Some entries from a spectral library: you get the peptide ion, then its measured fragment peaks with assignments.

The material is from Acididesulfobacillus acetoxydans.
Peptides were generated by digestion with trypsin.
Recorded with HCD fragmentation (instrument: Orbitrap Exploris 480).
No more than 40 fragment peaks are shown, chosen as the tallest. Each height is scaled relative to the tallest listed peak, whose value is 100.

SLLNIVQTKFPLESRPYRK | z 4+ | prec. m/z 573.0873
120.082 | 33 <Imm-F>
129.103 | 32 <y1-H2O>
136.077 | 13 <Imm-Y>
147.114 | 9 <y1>
173.129 | 100 <a2>
200.140 | 18 <internal-LN-CO>
201.124 | 37 <b2>
207.114 | 9
228.135 | 32 <internal-LN>
341.221 | 15 <internal-LLN>
403.219 | 16
403.736 | 16 <y6^2>
544.974 | 8
564.806 | 7 <y9-NH3^2>
583.670 | 17 <y14^3>
587.310 | 12
621.365 | 11 <b11^2>
646.863 | 21 <y10^2>
654.365 | 13
659.383 | 18 <y16^3>
659.714 | 29 <y16^3 iso1>
663.369 | 9
665.346 | 12
686.992 | 9
691.400 | 8
697.071 | 34 <y17^3>
710.909 | 9 <y11^2>
711.410 | 11 <y11^2 iso1>
729.380 | 12
731.647 | 22
761.430 | 32 <y12^2>
796.405 | 12
811.457 | 8
817.461 | 8
825.465 | 37 <y13^2>
874.997 | 33 <y14^2>
875.498 | 43 <y14^2 iso1>
880.473 | 10
880.962 | 7
931.539 | 11 <y15^2>
Confidence: 0.99

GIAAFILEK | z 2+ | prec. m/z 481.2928
101.072 | 13
110.072 | 5
115.087 | 5
120.082 | 12 <Imm-F>
129.103 | 12 <y1-H2O>
141.103 | 4
143.119 | 100 <a2>
147.114 | 9 <y1>
157.135 | 5
169.098 | 9
171.113 | 33 <b2>
199.182 | 21 <internal-IL-CO>
227.177 | 11 <internal-IL>
242.150 | 18 <b3>
258.146 | 4 <y2-H2O>
261.162 | 4 <internal-FI>
276.158 | 9 <y2>
290.153 | 10 <internal-AAF>
375.239 | 6
389.241 | 17 <y3>
400.558 | 4
403.239 | 13 <internal-IAAF>
460.766 | 7
496.289 | 5
502.323 | 8 <y4>
516.318 | 4
535.788 | 9
544.815 | 25
545.328 | 11
591.324 | 5
599.836 | 29
649.395 | 18 <y5>
692.410 | 15
720.429 | 20 <y6>
791.468 | 51 <y7>
807.439 | 19
863.459 | 5
920.527 | 13
921.517 | 4
991.567 | 13
Confidence: 0.99

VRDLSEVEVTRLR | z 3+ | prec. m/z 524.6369
102.055 | 28 <Imm-E>
129.103 | 15
136.076 | 13
175.120 | 43 <y1>
201.124 | 12 <internal-LS>
239.151 | 23 <b2-NH3>
272.173 | 15
322.714 | 59 <y5^2>
371.203 | 11 <b3>
436.772 | 74 <y7^2>
486.271 | 11 <internal-EVTR>
491.613 | 11 <y12^3>
509.967 | 16
510.292 | 10
510.625 | 20
518.630 | 35 <parent-H2O^3>
518.963 | 70 <parent-NH3^3>
528.327 | 38 <y4-NH3>
544.813 | 15 <y9^2>
545.339 | 13
555.307 | 11
571.324 | 18 <b5>
576.340 | 13
601.350 | 31 <y10^2>
627.400 | 37 <y5-NH3>
642.853 | 31 <b11^2>
644.423 | 11 <y5>
658.866 | 83 <y11^2>
672.367 | 11 <a6>
685.398 | 13
699.396 | 19 <b12^2>
700.367 | 100 <b6>
707.394 | 11
708.394 | 20
728.410 | 21 <y12-NH3^2>
756.441 | 34 <y6-NH3>
757.434 | 13
799.428 | 30 <b7>
819.420 | 10
928.480 | 43 <b8>
Confidence: 0.99